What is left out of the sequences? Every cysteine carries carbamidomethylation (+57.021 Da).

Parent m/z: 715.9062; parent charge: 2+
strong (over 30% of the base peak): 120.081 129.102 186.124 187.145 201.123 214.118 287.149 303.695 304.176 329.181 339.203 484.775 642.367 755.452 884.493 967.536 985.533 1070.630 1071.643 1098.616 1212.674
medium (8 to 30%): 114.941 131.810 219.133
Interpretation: FRPLQLETINVT - 99%
Matched intensity: 83% | Bonds covered: 7 of 11 | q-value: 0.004 | From protein: ATP-dependent DNA helicase Q1 (RECQL, P46063) | Position in protein: 92-103 | Taxon: Homo sapiens | Precursor neutral mass: 1429.798 Da | Order not fixed by the main ion series: F1-R2, P3-Q5, V11-T12
Identified fragments:
m/z 884.493: b7
m/z 1212.674: b10
m/z 186.124: NV-CO internal
m/z 985.533: b8
m/z 214.118: NV internal
m/z 1098.616: b9
m/z 967.536: b8-H2O
m/z 1071.643: a9 13C
m/z 1070.630: a9
m/z 755.452: b6
m/z 120.081: imm(F)
m/z 287.149: b2-NH3
m/z 642.367: b5
m/z 329.181: TIN internal
m/z 304.176: b2
m/z 201.123: y2-H2O
m/z 339.203: PLQ internal
m/z 219.133: y2

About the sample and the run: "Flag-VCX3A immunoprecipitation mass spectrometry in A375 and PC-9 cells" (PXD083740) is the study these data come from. The biological source of the sample is Homo sapiens. Recorded for this sample: material: nuclear extract; genotype: doxycycline-inducible 3xFlag-VCX3A; extract: anti-Flag immunoprecipitate. The protease here was trypsin. Spectra from Q Exactive HF, fragmentation method HCD.